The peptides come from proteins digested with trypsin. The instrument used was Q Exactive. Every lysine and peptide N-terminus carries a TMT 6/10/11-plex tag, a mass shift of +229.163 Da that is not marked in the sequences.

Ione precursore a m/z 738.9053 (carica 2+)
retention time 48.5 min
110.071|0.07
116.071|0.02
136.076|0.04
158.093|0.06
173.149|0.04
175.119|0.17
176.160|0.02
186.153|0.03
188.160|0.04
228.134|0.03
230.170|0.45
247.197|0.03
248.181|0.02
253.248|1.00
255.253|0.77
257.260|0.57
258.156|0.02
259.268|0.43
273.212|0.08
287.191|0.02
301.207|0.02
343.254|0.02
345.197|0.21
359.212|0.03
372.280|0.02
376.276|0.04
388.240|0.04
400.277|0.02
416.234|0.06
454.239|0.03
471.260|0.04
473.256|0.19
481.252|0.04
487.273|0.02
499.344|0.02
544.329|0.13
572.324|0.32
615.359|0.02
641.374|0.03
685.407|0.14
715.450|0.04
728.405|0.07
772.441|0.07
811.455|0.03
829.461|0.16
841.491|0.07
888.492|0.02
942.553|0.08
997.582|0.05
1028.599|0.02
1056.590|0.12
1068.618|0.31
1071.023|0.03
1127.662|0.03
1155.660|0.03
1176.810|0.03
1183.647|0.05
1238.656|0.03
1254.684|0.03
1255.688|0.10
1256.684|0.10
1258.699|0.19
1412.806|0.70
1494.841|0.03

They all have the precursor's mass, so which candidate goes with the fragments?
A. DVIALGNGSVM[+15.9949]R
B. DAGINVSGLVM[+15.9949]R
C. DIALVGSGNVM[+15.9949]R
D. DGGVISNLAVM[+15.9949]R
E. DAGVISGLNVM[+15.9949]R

Choose E, DAGVISGLNVM[+15.9949]R. Matched b and y ions by option: 4 for A, 6 for B, 5 for C, 4 for D and 11 for E.

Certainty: near certain
Fragment ions: [(158.093, "y1-NH3"), (175.119, "y1"), (228.134, "int AGV"), (230.170, "whole tag"), (258.156, "y2-CH4SO"), (345.197, "b1"), (388.240, "a2"), (416.234, "b2"), (473.256, "b3"), (544.329, "a4"), (572.324, "b4"), (641.374, "y6-CH4SO"), (685.407, "b5"), (728.405, "y7-CH4SO"), (772.441, "b6"), (811.455, "b7-H2O"), (829.461, "b7"), (841.491, "y8-CH4SO"), (942.553, "b8"), (997.582, "y10-CH4SO"), (1028.599, "a9"), (1056.590, "b9"), (1068.618, "y11-CH4SO"), (1127.662, "a10"), (1155.660, "b10")]